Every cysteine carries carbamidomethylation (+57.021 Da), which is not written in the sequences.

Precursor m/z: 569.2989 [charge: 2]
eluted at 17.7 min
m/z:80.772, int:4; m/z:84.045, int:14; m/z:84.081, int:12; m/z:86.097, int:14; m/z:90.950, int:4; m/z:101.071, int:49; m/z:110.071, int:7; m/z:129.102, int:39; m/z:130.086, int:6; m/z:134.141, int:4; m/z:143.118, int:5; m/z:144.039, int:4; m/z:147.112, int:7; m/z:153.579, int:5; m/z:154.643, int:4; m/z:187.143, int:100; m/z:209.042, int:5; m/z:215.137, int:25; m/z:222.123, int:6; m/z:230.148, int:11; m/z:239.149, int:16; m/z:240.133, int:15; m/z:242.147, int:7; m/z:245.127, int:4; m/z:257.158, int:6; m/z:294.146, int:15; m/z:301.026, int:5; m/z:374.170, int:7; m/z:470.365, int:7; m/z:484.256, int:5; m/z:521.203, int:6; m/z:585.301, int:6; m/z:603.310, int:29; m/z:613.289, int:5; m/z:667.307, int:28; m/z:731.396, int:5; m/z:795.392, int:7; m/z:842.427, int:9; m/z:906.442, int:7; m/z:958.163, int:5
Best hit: TLQKPFEM[Oxidation]K
Confidence in the match: confident, 99%
Mods: oxidation on M8 | Molecular formula: C51H84N12O15S | Bond coverage: 4 of 8 | Protein match: Signal transduction response regulator, receiver domain (NITMOv2_0172, A0A0K2G7M4) | Residues: 103-111 | Precursor neutral mass: 1136.583 Da | Residues whose order the peaks leave open: T1-L2, Q3-K4, P5-E7
Ion assignments:
m/z:80.772, int:4, label:n/a; m/z:84.045, int:14, label:imm(E-H2O); m/z:84.081, int:12, label:imm(K-NH3); m/z:86.097, int:14, label:imm(L/I); m/z:90.950, int:4, label:n/a; m/z:101.071, int:49, label:imm(Q); m/z:110.071, int:7, label:n/a; m/z:129.102, int:39, label:y1-H2O; m/z:130.086, int:6, label:y1-NH3; m/z:134.141, int:4, label:n/a; m/z:143.118, int:5, label:n/a; m/z:144.039, int:4, label:n/a; m/z:147.112, int:7, label:y1; m/z:153.579, int:5, label:n/a; m/z:154.643, int:4, label:n/a; m/z:187.143, int:100, label:a2; m/z:209.042, int:5, label:n/a; m/z:215.137, int:25, label:b2; m/z:222.123, int:6, label:n/a; m/z:230.148, int:11, label:y2-CH4SO; m/z:239.149, int:16, label:n/a; m/z:240.133, int:15, label:n/a; m/z:242.147, int:7, label:internal-LQ; m/z:245.127, int:4, label:internal-PF; m/z:257.158, int:6, label:internal-QK; m/z:294.146, int:15, label:y2; m/z:301.026, int:5, label:n/a; m/z:374.170, int:7, label:internal-PFE; m/z:470.365, int:7, label:n/a; m/z:484.256, int:5, label:n/a; m/z:521.203, int:6, label:internal-PFEM[Oxidation]; m/z:585.301, int:6, label:n/a; m/z:603.310, int:29, label:y5-CH4SO; m/z:613.289, int:5, label:n/a; m/z:667.307, int:28, label:y5; m/z:731.396, int:5, label:n/a; m/z:795.392, int:7, label:n/a; m/z:842.427, int:9, label:n/a; m/z:906.442, int:7, label:n/a; m/z:958.163, int:5, label:n/a

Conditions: This one is from Nitrospira moscoviensis. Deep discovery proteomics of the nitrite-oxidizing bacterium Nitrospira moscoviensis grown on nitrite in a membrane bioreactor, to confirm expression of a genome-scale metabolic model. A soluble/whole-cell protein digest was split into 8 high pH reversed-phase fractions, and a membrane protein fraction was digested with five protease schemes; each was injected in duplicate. Sample conditions: run type: fraction series; strain: M-1; genome: NZ_CP011801.1; material: cells; medium: NOB mineral salts medium with nitrite; setting: membrane bioreactor, steady state; extract: soluble protein fraction, high pH reversed-phase fractionated; fraction: high pH fraction 4. The sample was digested using trypsin. Acquisition was done on Q Exactive.